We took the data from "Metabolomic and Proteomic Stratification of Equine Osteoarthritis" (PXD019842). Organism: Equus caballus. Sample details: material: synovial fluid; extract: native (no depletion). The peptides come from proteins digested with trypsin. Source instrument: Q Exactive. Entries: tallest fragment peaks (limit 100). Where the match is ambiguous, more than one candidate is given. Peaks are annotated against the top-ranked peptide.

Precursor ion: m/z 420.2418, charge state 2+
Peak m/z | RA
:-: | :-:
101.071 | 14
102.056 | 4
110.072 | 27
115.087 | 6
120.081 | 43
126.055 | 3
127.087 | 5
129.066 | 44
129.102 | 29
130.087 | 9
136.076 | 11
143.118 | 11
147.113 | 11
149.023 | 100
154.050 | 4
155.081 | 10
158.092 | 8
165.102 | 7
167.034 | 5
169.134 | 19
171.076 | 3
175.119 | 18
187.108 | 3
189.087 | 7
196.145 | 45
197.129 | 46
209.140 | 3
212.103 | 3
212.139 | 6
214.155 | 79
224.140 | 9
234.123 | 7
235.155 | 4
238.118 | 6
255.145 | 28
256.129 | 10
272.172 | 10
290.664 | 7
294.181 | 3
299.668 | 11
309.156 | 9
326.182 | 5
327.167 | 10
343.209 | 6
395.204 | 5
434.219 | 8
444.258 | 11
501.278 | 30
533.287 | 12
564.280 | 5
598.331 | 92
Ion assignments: a1 (101.07), y1-NH3 (158.09), y1 (175.12), a2 (214.16), b2-H2O (224.14), int PGT-H2O (238.12), y2-NH3 (255.15), int PGT (256.13), y2 (272.17), y6-H2O++ (290.66), y6++ (299.67), y3-NH3 (326.18), int PGTA (327.17), y3 (343.21), y4 (444.26), y5 (501.28), y6 (598.33)
Top hit: QIPGTAPR
Match confidence: 0.99
Could also be: none
Mods: none; Formula: C36H62N12O11; Bond coverage: 6 of 7; From protein: Immmunoglobulin lambda light chain variable region (IGL, A0A0A1E6Q6); Protein positions: 59-66; Protein's organism: Equus caballus; Observed mass: 838.469 Da; Peptide ends: one end was not made by the enzyme; Order not fixed by the main ion series: Q1-I2